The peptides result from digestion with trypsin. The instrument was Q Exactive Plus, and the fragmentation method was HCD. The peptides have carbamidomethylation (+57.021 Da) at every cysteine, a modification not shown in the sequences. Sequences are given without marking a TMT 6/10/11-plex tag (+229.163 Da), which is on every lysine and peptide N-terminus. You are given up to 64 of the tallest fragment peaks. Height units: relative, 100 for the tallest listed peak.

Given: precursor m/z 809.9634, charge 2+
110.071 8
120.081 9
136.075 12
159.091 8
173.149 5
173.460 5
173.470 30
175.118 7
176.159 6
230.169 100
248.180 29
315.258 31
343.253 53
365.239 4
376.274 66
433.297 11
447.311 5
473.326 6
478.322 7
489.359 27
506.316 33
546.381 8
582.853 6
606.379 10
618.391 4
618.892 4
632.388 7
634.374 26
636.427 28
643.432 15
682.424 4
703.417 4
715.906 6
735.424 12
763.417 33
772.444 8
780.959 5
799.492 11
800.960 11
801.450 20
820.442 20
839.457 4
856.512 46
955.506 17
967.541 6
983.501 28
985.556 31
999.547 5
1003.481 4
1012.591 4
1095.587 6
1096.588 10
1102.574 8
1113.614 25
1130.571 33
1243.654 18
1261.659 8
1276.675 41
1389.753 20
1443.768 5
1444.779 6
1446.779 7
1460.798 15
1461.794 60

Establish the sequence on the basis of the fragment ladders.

Precursor at m/z 809.9634 and 2+, hence neutral mass 1617.912 Da.

Start at 19.018 (water plus a proton) and follow the y series from the C-terminus:
y1 376.274: +357.256 = K(+229.16)
y2 489.359: +113.085 = L/I
y3 636.427: +147.068 = F
y4 799.492: +163.065 = Y
y5 856.512: +57.020 = G
y6 985.556: +129.044 = E
y7 1113.614: +128.058 = Q
y8 1276.675: +163.061 = Y
Delta mass, final y ion to intact peptide (MH+): 342.24 = L/I with the terminal +229.16

We read the b series from the N-terminus, starting from a proton (1.007):
b1 343.253: +342.246 = L/I with the terminal +229.16
b2 506.316: +163.063 = Y
b3 634.374: +128.058 = Q
b4 763.417: +129.043 = E
b5 820.442: +57.025 = G
b6 983.501: +163.059 = Y
b7 1130.571: +147.070 = F
b8 1243.654: +113.083 = L/I
Interval from the last b ion to the full peptide (MH+ less H2O): 357.25 = K(+229.16)

Result: LYQEGYFLK, 1617.917 Da (calculated). These steps cannot tell L from I.

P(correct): 99%
Matched peaks: 120.08 is imm. F, 136.08 is imm. Y, 230.17 is whole tag, 315.26 is a1, 343.25 is b1, 376.27 is y1, 478.32 is a2, 489.36 is y2, 506.32 is b2, 606.38 is a3, 634.37 is b3, 636.43 is y3, 735.42 is a4, 763.42 is b4, 799.49 is y4, 800.96 is precursor-H2O^2, 801.45 is precursor-NH3^2, 820.44 is b5, 856.51 is y5, 955.51 is a6, 967.54 is y6-H2O, 983.50 is b6, 985.56 is y6, 1096.59 is y7-NH3, 1102.57 is a7, 1113.61 is y7, 1130.57 is b7, 1243.65 is b8, 1276.68 is y8